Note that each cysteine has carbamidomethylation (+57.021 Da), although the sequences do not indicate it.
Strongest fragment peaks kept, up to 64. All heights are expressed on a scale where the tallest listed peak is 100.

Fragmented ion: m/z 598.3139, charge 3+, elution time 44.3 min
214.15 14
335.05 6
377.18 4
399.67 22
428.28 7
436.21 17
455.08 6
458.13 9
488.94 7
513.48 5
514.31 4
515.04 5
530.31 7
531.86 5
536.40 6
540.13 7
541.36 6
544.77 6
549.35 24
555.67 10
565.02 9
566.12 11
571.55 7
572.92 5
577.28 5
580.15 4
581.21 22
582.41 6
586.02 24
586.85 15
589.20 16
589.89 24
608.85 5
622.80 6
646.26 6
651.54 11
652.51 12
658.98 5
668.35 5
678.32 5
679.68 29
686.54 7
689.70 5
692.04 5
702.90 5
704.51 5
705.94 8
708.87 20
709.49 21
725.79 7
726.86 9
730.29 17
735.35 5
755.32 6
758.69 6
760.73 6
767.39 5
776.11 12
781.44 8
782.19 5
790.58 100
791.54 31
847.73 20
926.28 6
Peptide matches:
  VNYIRPVSEGELTCR (near certain, 99%)
PTMs: only the fixed ones | Theoretical neutral mass: 1791.8938 Da | Precursor error: +14.5 ppm | Bonds covered: 10 of 14 | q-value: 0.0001 | Stretches of unproven order: P6-E9, C14-R15
Fragment matches:
b2 214.15
y2 335.05
b3 377.18
y3 436.21
y4 549.35
b11^2 622.80
b5 646.26
y11^2 652.51
y5 678.32
b12^2 679.68
y12^2 708.87
b13^2 730.29
y6 735.35
y13-18^2 781.44
y13^2 790.58
y14^2 847.73

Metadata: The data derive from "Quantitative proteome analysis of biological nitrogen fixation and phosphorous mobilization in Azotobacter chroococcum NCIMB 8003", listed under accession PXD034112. The sample: organism: Azotobacter chroococcum; strain: NCIMB 8003; material: cells. The enzyme used for digestion was trypsin. Tandem mass spectra were obtained on Orbitrap Fusion by means of CID fragmentation. Fragment m/z values are accurate only to about 0.5.